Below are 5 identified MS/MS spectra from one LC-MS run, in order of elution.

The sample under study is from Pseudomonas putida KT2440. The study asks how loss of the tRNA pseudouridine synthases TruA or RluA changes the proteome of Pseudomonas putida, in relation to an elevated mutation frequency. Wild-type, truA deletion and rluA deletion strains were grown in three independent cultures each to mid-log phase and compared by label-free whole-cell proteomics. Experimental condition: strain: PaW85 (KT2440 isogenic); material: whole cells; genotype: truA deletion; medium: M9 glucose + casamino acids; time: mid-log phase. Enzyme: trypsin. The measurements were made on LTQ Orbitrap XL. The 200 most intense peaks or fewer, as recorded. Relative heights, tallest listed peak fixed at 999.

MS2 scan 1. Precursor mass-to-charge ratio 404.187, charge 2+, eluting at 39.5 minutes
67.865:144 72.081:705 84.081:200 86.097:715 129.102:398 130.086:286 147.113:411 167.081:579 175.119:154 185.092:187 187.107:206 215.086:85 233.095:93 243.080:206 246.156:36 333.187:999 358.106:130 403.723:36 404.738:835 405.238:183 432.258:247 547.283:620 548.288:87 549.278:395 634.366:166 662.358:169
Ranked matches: {"EMDVSAR": 0.99}
Formula: C31H54N10O13S
Bond coverage: 5 of 6
Annotated peaks:
y3: 333.187
immonium V: 72.081
y5: 547.283
y4: 432.258
int. VS: 187.107
b2-H2O: 243.080
y1: 175.119
b3-H2O: 358.106
a2: 233.095
y5 13C: 548.288
y2: 246.156

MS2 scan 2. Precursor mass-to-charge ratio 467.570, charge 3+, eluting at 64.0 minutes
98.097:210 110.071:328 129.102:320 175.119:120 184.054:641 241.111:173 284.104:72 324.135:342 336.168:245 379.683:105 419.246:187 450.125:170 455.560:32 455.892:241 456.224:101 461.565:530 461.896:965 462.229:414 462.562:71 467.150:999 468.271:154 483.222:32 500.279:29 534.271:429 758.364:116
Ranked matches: {"QGTDKLSHDLMR": 0.99}
Formula: C57H97N19O20S
Bond coverage: 6 of 11
Annotated peaks:
precursor-NH3+++: 461.896
precursor-H2O+++: 461.565
y4: 534.271
precursor-NH3+++ 13C: 462.229
immonium H: 110.071
y5++: 336.168
y3: 419.246
y1: 175.119
y6: 758.364
y6++: 379.683
precursor-NH3+++ 13C2: 462.562
b9-NH3++: 483.222
y8++: 500.279

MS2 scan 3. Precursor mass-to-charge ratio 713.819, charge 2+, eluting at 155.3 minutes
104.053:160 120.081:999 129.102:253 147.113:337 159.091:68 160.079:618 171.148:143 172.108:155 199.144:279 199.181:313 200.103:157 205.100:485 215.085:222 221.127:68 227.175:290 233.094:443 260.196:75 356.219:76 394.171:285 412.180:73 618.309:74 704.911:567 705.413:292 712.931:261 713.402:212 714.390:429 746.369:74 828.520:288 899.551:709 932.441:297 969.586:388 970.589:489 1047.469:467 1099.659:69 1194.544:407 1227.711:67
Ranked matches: {"MTFDWQENDIK": 0.99}
Formula: C63H91N15O21S
Bond coverage: 7 of 10
Annotated peaks:
immonium F: 120.081
a2: 205.100
y8: 1047.469
b2: 233.094
y9: 1194.544
y1: 147.113
y7: 932.441
y1-H2O: 129.102
b2-H2O: 215.085
immonium M: 104.053
y2: 260.196
y5: 618.309
y6: 746.369
immonium W: 159.091

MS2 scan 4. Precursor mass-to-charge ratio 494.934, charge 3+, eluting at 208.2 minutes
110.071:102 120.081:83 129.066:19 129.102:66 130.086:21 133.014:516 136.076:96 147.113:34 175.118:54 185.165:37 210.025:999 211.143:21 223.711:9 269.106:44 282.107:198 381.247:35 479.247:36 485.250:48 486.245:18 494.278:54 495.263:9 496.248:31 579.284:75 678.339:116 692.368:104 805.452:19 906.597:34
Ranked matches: {"HMPLAQLLEQFR": 0.99}
Formula: C67H107N19O17S
Bond coverage: 6 of 11
Annotated peaks:
b6: 678.339
y5: 692.368
immonium H: 110.071
immonium F: 120.081
y4: 579.284
y1: 175.118
b2: 269.106
b4: 479.247
y6: 805.452

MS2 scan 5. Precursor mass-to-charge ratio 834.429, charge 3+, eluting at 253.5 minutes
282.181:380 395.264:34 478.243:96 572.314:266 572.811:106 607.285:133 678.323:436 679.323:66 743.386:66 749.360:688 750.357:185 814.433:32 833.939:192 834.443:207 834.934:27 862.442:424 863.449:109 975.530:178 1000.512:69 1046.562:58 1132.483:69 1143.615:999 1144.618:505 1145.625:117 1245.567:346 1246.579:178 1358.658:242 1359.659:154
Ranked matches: {"DGSVWATDKDGLIPALLAAEMTAR": 0.90}
Formula: C109H177N29O36S
Bond coverage: 10 of 23
Annotated peaks:
y11: 1143.615
y7: 749.360
y11 13C: 1144.618
y6: 678.323
y8: 862.442
int. IPA: 282.181
b12: 1245.567
y11++: 572.314
b13: 1358.658
y7 13C: 750.357
b12 13C: 1246.579
y9: 975.530
b13 13C: 1359.659
y5: 607.285
y11 13C2: 1145.625
y8 13C: 863.449
y11++ 13C: 572.811
y4: 478.243
b11: 1132.483
y6 13C: 679.323
y10: 1046.562
int. LIPA: 395.264